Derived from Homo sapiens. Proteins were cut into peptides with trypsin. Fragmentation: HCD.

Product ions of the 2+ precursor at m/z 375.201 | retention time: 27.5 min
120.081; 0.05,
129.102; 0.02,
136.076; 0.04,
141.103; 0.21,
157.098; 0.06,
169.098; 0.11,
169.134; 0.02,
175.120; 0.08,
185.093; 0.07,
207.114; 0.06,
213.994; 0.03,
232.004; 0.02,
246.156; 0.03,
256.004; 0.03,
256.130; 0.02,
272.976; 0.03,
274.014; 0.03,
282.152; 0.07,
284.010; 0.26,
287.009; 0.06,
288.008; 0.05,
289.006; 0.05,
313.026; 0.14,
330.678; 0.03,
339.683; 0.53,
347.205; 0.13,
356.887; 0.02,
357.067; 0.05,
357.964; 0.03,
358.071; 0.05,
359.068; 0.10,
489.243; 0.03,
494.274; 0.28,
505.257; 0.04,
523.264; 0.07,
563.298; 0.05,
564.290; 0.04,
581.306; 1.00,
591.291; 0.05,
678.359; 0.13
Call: APSFTAR
Estimated confidence: very high
Chemical formula: C33H52N10O10 | Calculated mass: 748.3868 Da | Bond coverage: 6 of 6 | From protein: Fatty-acid amide hydrolase 2 (FAAH2, Q6GMR7) | Protein positions: 2-8 | Taxon: Homo sapiens | Measured neutral mass: 748.387 Da | Order not fixed by the main ion series: none
Assignments:
120.081; 0.05 Imm-F,
129.102; 0.02 ?,
136.076; 0.04 ?,
141.103; 0.21 a2,
157.098; 0.06 PS-CO internal,
169.098; 0.11 b2,
169.134; 0.02 ?,
175.120; 0.08 y1,
185.093; 0.07 PS internal,
207.114; 0.06 ?,
213.994; 0.03 ?,
232.004; 0.02 ?,
246.156; 0.03 y2,
256.004; 0.03 ?,
256.130; 0.02 b3,
272.976; 0.03 ?,
274.014; 0.03 ?,
282.152; 0.07 y5-H2O 2+,
284.010; 0.26 ?,
287.009; 0.06 ?,
288.008; 0.05 ?,
289.006; 0.05 ?,
313.026; 0.14 ?,
330.678; 0.03 y6-H2O 2+,
339.683; 0.53 y6 2+,
347.205; 0.13 y3,
356.887; 0.02 ?,
357.067; 0.05 ?,
357.964; 0.03 ?,
358.071; 0.05 ?,
359.068; 0.10 ?,
489.243; 0.03 ?,
494.274; 0.28 y4,
505.257; 0.04 ?,
523.264; 0.07 ?,
563.298; 0.05 y5-H2O,
564.290; 0.04 ?,
581.306; 1.00 y5,
591.291; 0.05 ?,
678.359; 0.13 y6